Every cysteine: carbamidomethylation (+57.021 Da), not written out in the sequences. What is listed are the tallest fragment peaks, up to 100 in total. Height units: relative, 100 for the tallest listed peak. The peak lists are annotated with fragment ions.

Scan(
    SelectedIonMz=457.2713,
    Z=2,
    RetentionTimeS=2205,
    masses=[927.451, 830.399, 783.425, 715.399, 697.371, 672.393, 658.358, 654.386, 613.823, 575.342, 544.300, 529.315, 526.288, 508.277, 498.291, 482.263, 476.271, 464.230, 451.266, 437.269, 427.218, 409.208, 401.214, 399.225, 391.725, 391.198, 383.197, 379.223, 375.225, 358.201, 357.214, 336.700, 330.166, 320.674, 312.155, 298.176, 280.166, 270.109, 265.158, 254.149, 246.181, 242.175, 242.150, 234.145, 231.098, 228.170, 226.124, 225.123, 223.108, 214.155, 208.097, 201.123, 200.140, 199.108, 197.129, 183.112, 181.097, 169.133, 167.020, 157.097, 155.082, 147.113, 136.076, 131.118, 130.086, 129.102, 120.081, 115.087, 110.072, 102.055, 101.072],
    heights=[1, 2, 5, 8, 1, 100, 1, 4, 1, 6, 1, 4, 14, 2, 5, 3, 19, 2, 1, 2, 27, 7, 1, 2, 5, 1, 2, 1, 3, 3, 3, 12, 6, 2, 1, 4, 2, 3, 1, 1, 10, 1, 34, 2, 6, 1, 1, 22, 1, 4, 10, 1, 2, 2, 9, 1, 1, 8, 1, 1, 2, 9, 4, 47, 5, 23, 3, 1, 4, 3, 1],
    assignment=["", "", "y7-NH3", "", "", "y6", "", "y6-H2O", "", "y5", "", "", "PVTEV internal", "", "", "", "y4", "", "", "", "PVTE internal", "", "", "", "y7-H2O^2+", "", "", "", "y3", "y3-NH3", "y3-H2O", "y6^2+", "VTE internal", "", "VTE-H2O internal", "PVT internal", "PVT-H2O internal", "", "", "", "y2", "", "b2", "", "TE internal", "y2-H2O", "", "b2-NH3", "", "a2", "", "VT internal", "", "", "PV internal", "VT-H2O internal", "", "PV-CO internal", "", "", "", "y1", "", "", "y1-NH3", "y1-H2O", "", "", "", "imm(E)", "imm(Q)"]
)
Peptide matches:
1. LQPVTEVK: 99%
Modifications: none
Elemental formula: C41H72N10O13
Share of listed intensity explained: 71%
Backbone bonds with an ion: 6 of 7
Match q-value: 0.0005
Source protein: Ral GTPase-activating protein subunit alpha-1 (RALGAPA1, Q6GYQ0)
Location: 1487-1494
Stretches of unproven order: L1-Q2

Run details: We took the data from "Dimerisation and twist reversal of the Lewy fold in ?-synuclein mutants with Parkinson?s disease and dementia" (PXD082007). The specimen is from Homo sapiens. Protease used: trypsin. The method of fragmentation was HCD.